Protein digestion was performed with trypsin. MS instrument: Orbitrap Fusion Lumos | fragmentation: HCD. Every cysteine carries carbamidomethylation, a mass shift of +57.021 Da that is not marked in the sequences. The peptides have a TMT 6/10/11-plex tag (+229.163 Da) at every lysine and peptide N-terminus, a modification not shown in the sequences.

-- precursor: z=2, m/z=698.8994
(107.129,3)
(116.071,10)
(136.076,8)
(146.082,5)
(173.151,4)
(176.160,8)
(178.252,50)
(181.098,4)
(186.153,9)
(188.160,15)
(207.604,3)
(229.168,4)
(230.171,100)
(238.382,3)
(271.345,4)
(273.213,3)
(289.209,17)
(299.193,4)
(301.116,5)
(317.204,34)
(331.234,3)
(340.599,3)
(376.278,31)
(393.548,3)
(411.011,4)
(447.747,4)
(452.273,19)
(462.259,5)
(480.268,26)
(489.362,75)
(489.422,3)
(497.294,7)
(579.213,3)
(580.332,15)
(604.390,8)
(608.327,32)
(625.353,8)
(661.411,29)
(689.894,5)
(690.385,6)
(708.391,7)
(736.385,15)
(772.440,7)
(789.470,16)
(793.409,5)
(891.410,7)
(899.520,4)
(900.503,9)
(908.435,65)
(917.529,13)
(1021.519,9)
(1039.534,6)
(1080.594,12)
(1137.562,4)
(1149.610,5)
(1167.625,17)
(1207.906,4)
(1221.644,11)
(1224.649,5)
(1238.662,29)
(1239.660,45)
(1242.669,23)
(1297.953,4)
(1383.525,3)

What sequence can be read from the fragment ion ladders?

Precursor m/z 698.8994 at 2+ works out to 1395.784 Da neutral mass.

y fragments, read from the C-terminus, starting with one water and one proton (19.018):
y1 376.278: +357.260 = K(+229.16)
y2 489.362: +113.084 = L/I
y3 604.390: +115.028 = D
y4 661.411: +57.021 = G
y5 789.470: +128.059 = Q
y6 917.529: +128.059 = Q
y7 1080.594: +163.065 = Y
Spacing between the final y ion and MH+: 316.20 = S with the terminal +229.16

The b-ion series, read from the N-terminus, with a start of 1.007 (one proton):
b1 317.204: +316.197 = S with the terminal +229.16
b2 480.268: +163.064 = Y
b3 608.327: +128.059 = Q
b4 736.385: +128.058 = Q
b5 793.409: +57.024 = G
b6 908.435: +115.026 = D
b7 1021.519: +113.084 = L/I
(MH+ - H2O) less the final b ion: 357.26 = K(+229.16)

This spectrum was matched to SYQQGDLK, which has a computed mass of 1395.776 Da. These steps cannot tell L from I.

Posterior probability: 0.99
Explained peaks:
immonium Y: 136.076
whole tag: 230.171
a1: 289.209
internal-QGD: 301.116
b1: 317.204
y1: 376.278
a2: 452.273
b2-H2O: 462.259
b2: 480.268
y2: 489.362
a3: 580.332
y3: 604.390
b3: 608.327
y4: 661.411
p-H2O^2: 689.894
p-NH3^2: 690.385
a4: 708.391
b4: 736.385
y5-NH3: 772.440
y5: 789.470
b5: 793.409
b6-NH3: 891.410
y6-H2O: 899.520
y6-NH3: 900.503
b6: 908.435
y6: 917.529
b7: 1021.519
y7: 1080.594